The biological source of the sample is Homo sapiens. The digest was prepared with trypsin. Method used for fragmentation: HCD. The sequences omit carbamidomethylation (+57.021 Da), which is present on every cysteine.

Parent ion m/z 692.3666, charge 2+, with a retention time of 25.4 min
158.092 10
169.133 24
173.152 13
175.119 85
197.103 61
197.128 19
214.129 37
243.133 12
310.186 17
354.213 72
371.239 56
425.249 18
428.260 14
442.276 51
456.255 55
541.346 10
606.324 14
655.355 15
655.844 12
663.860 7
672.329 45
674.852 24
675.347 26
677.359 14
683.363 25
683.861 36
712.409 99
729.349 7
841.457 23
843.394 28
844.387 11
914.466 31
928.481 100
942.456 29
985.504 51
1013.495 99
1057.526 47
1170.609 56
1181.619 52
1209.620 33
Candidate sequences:
1) GRLESEGNVAPVR (very high)
Modifications: none
Molecular formula: C57H98N20O20
Theoretical neutral mass: 1382.7266 Da
Mass error: -5.8 ppm
Protein's organism: Homo sapiens
Stretches of unproven order: P11-V12
Explained peaks:
ion	m/z
y1-NH3+	158.092
int. PV-CO	169.133
y1+	175.119
b2-NH3+	197.103
int. PV	197.128
b2+	214.129
int. LE	243.133
b3-NH3+	310.186
y3-NH3+	354.213
y3+	371.239
y4-NH3+	425.249
a4+	428.260
y4+	442.276
b4+	456.255
y5+	541.346
y12++	663.860
b6+	672.329
prec-H2O++	683.363
prec-NH3++	683.861
y7+	712.409
b7+	729.349
y8+	841.457
b8+	843.394
a9+	914.466
y9+	928.481
b9+	942.456
a10+	985.504
b10+	1013.495
y10+	1057.526
y11+	1170.609
a12+	1181.619
b12+	1209.620